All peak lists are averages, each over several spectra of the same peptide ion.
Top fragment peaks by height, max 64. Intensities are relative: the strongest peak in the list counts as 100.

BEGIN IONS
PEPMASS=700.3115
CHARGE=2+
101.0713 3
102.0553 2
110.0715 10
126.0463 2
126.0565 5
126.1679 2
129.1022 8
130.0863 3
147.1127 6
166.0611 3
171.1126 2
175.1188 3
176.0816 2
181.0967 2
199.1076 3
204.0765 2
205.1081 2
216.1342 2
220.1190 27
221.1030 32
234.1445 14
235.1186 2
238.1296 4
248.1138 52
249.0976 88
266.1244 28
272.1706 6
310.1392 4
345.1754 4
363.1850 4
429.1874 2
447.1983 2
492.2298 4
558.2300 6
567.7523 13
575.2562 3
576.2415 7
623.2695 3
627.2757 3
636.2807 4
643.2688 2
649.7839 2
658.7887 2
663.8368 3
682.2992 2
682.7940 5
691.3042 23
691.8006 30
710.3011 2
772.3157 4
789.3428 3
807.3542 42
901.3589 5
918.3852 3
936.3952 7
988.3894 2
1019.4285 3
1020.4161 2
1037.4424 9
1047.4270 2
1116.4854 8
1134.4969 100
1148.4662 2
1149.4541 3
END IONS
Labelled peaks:
101.0713 → a1+
102.0553 → imm E
110.0715 → imm H
129.1022 → y1-H2O+
130.0863 → y1-NH3+
147.1127 → y1+
171.1126 → PT-CO internal
181.0967 → PT-H2O internal
199.1076 → PT internal
216.1342 → y2-H2O+
234.1445 → y2+
235.1186 → HP internal
238.1296 → a2+
248.1138 → b2-H2O+
249.0976 → b2-NH3+
266.1244 → b2+
345.1754 → y3-H2O+
447.1983 → b4-NH3+
492.2298 → y4+
567.7523 → y10++
575.2562 → b5-H2O+
576.2415 → b5-NH3+
623.2695 → y5+
636.2807 → y11++
643.2688 → PTEPSM internal
691.3042 → precursor-H2O++
691.8006 → precursor-NH3++
710.3011 → y6+
789.3428 → y7-H2O+
807.3542 → y7+
918.3852 → y8-H2O+
936.3952 → y8+
1019.4285 → b9-H2O+
1020.4161 → b9-NH3+
1037.4424 → b9+
1116.4854 → y10-H2O+
1134.4969 → y10+
1148.4662 → b10-H2O+
1149.4541 → b10-NH3+
Proposed sequence: QHPTEPSMEESK, 0.99
Elemental formula: C57H90N16O23S
Calculated monoisotopic mass: 1398.6085 Da
Explained intensity: 79%
Order taken from the database: P3-T4

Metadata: Sample: Escherichia coli. Tandem mass spectra were obtained by HCD.